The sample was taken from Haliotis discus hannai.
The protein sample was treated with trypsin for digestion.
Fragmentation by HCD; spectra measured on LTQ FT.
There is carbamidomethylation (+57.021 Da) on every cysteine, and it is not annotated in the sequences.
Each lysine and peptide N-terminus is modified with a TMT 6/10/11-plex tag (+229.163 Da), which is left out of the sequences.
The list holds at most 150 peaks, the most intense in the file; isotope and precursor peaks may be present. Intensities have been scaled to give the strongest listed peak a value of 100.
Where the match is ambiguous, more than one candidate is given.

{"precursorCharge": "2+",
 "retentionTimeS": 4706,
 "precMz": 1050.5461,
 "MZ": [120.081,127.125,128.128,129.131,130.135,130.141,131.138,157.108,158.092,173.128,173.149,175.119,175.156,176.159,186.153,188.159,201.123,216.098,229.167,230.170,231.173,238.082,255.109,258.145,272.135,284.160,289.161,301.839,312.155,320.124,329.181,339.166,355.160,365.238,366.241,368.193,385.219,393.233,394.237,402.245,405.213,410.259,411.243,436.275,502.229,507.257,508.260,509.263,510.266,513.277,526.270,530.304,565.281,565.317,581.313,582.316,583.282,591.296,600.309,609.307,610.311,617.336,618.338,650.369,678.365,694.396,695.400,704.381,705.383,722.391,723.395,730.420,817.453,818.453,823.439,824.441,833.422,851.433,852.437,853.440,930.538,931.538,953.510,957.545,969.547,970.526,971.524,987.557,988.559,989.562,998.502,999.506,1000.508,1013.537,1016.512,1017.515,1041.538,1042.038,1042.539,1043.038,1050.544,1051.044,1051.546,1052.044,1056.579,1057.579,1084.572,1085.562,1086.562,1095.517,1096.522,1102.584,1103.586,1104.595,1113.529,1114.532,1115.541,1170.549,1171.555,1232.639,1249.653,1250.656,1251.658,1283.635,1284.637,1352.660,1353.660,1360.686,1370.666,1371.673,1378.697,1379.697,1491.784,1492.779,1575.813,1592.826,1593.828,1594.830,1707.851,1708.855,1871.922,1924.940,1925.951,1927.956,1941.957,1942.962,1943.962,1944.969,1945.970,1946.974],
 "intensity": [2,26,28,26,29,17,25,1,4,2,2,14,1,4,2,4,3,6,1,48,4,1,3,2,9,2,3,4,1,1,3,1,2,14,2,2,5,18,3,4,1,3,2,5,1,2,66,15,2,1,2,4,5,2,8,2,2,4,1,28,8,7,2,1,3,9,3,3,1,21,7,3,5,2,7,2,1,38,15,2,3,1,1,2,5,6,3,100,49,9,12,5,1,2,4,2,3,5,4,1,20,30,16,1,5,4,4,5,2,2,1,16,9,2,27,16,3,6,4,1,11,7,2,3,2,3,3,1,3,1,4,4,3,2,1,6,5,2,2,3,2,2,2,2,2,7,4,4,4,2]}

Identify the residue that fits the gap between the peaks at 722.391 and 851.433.
Gap of 129.042 observed, consistent with residue mass 129.043 for glutamate (E).

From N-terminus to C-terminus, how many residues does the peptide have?
The peptide has 16 residues.

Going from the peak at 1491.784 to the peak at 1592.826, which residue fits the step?
Spacing 101.042 -> threonine (T), residue mass 101.048.

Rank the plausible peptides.
  YDTLEFN[Deamidated]GLSISQLNR, very strong, 99%

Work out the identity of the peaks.
175.119	y1
289.161	y2
402.245	y3
530.304	y4
617.336	y5
730.420	y6
817.453	y7
930.538	y8
987.557	y9
1102.584	y10
1249.653	y11
1378.697	y12
1491.784	y13
1592.826	y14
1707.851	y15
393.233	b1
508.260	b2
609.307	b3
722.391	b4
851.433	b5
998.502	b6
1113.529	b7
1170.549	b8
1283.635	b9
1370.666	b10
157.108	y1-18
158.092	y1-17
272.135	y2-17
385.219	y3-17
513.277	y4-17
600.309	y5-17
969.547	y9-18
970.526	y9-17
1084.572	y10-18
1085.562	y10-17
1360.686	y12-18
1575.813	y14-17
591.296	b3-18
704.381	b4-18
833.422	b5-18
1095.517	b7-18
1352.660	b10-18
365.238	a1
581.313	a3
694.396	a4
823.439	a5
1041.538	precursor-18^2+
1042.038	precursor-17^2+
1050.544	precursor^2+
173.128	internal-LS-28
201.123	internal-LS
216.098	internal-SQ
258.145	internal-GLS
320.124	internal-FN[Deamidated]G
329.181	internal-ISQ
120.081	immonium F
230.170	cleaved tag
127.125	tag reporter
128.128	tag reporter
129.131	tag reporter
130.135	tag reporter
130.141	tag reporter
131.138	tag reporter
231.173	cleaved tag 13C
366.241	a1 13C
394.237	b1 13C
509.263	b2 13C
510.266	b2 13C2
582.316	a3 13C
610.311	b3 13C
618.338	y5 13C
695.400	a4 13C
705.383	b4-18 13C
723.395	b4 13C
818.453	y7 13C
824.441	a5 13C
852.437	b5 13C
853.440	b5 13C2
931.538	y8 13C
971.524	y9-17 13C
988.559	y9 13C
989.562	y9 13C2
999.506	b6 13C
1000.508	b6 13C2
1042.539	precursor-17^2+ 13C
1043.038	precursor-17^2+ 13C2
1051.044	precursor^2+ 13C
1051.546	precursor^2+ 13C2
1052.044	precursor^2+ 13C3
1086.562	y10-17 13C
1096.522	b7-18 13C
1103.586	y10 13C
1104.595	y10 13C2
1114.532	b7 13C
1115.541	b7 13C2
1171.555	b8 13C
1250.656	y11 13C
1251.658	y11 13C2
1284.637	b9 13C
1353.660	b10-18 13C
1371.673	b10 13C
1379.697	y12 13C
1492.779	y13 13C
1593.828	y14 13C
1594.830	y14 13C2
1708.855	y15 13C

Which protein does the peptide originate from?
Hemocyanin type 1 (A0A7R6RYX0), residues 1133 to 1148.